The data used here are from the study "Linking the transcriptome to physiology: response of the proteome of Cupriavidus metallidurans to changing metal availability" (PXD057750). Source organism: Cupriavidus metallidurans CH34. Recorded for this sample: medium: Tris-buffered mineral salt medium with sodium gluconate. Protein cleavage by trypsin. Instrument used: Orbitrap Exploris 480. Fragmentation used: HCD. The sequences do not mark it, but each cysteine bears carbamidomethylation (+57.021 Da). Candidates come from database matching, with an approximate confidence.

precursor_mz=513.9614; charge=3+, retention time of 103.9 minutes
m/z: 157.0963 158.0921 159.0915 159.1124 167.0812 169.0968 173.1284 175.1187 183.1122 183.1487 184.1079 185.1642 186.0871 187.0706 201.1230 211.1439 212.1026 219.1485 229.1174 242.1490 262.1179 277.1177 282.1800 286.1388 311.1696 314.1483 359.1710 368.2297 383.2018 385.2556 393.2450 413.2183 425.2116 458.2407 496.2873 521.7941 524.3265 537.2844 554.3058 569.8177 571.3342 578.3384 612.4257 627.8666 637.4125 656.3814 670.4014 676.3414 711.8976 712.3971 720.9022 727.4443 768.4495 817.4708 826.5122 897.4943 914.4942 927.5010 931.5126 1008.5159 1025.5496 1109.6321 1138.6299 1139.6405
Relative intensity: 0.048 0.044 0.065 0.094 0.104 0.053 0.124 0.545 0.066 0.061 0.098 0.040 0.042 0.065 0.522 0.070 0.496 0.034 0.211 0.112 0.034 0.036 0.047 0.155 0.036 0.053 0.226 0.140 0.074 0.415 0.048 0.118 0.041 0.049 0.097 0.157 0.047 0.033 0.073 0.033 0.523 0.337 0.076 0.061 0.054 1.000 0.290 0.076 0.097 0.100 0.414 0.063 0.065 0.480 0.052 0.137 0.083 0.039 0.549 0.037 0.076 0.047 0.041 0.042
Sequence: VEGVLQEMLRPIR
Est. probability: 99%
Calculated monoisotopic mass: 1538.8603 Da
Error: +1.4 ppm
Intensity explained: 53%
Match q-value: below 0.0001
Protein: Tryptophan--tRNA ligase (trpS, Q1LRA0)
Position in protein: 284-296
Protein's organism: Cupriavidus metallidurans
Measured neutral mass: 1538.862 Da
Peak annotations: 175.1187: y1, 385.2556: y3, 393.2450: y6++, 521.7941: y8++, 578.3384: y9++, 627.8666: y10++, 656.3814: y11++, 720.9022: y12++, 229.1174: b2, 286.1388: b3, 158.0921: y1-NH3, 368.2297: y3-NH3, 524.3265: y4-NH3, 637.4125: y5-NH3, 768.4495: y6-NH3, 897.4943: y7-NH3, 1025.5496: y8-NH3, 1138.6299: y9-NH3, 569.8177: y9-NH3++, 711.8976: y12-H2O++, 201.1230: a2, 157.0963: int GV, 183.1487: int PI-CO, 187.0706: int EG, 211.1439: int PI, 242.1490: int LQ, 712.3971: y12-H2O++ iso1, 1139.6405: y9-NH3 iso1